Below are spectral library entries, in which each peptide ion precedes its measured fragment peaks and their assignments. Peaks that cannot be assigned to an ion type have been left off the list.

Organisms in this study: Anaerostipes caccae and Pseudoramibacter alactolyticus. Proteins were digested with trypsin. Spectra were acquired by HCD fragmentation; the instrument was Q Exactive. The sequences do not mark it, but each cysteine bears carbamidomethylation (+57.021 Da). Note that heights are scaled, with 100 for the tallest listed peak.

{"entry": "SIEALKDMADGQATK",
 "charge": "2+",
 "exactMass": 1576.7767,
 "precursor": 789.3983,
 "productMz": [129.102,130.086,147.112,173.128,201.087,201.124,230.150,242.187,248.161,319.197,330.166,383.193,401.201,496.276,504.278,619.307,680.336,689.345,690.344,716.341,821.385,936.406,1064.499,1074.512,1177.591,1248.617,1377.672],
 "h": [49,11,20,85,13,66,7,7,23,26,65,14,72,15,49,16,11,17,32,9,22,100,78,17,39,15,28],
 "ann": ["y1-H2O","y1-NH3","y1","a2","int. EA","b2","y2-H2O","int. LK","y2","y3","b3","b4-H2O","b4","b5-H2O","y5","y6","y13-H2O^2+","y13^2+","y7","b14^2+","y8","y9","y10","b10","y11","y12","y13"]}
Probability: 0.99

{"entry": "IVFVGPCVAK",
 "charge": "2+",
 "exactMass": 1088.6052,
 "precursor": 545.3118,
 "productMz": [84.081,86.097,120.081,129.103,130.087,147.112,185.165,213.160,218.149,219.149,247.144,258.091,315.113,317.216,357.159,360.229,414.181,428.195,574.303,631.324,730.393,877.460,976.533],
 "h": [4,100,27,3,3,3,90,52,3,31,10,3,12,5,5,12,8,3,16,72,32,61,6],
 "ann": ["immonium K-NH3","immonium L/I","immonium F","y1-H2O","y1-NH3","y1","a2","b2","y2","int. VF-CO","int. VF","int. PC","int. GPC","y3","int. PCV","b3","int. VGPC","int. PCVA","y5","y6","y7","y8","y9"]}
Probability: 0.99